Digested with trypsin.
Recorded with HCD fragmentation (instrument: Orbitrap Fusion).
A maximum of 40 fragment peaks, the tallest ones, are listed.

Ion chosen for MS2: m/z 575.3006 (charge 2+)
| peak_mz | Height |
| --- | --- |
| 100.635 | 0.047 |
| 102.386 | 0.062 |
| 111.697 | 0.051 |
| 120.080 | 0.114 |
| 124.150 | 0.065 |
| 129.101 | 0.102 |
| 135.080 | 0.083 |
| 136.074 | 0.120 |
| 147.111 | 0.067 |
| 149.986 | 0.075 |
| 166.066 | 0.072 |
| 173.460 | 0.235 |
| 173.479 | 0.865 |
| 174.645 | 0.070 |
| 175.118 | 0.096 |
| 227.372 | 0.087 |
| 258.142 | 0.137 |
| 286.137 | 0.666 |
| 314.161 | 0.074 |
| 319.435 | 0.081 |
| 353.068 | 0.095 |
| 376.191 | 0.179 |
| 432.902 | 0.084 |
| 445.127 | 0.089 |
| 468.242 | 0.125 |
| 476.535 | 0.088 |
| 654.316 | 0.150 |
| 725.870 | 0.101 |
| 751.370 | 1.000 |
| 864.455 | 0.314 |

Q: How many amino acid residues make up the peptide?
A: The peptide is 10 residues long.

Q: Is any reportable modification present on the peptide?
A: No, none to report.

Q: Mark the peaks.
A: y6 751.37; b3 286.14; y7 864.46; y6++ 376.19; y5 654.32; a3 258.14; y4 468.24; imm(F) 120.08; y1-H2O 129.10; y1 147.11

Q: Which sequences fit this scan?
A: DGILPWSSFK [99%]

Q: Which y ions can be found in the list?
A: y1, y4, y5, y6 and y7.

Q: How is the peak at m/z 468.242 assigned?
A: That peak, m/z 468.242, is y4: the last 4 residues (SSFK), charge 1+.

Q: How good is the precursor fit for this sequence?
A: We calculate m/z 575.3006, so the error is 0.0 ppm.

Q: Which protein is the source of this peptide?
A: A-kinase anchor 12-like isoform X1 (ROHU_036451, A0A498NCA7), residues 547 to 556; number of other genes with the same peptide: 1.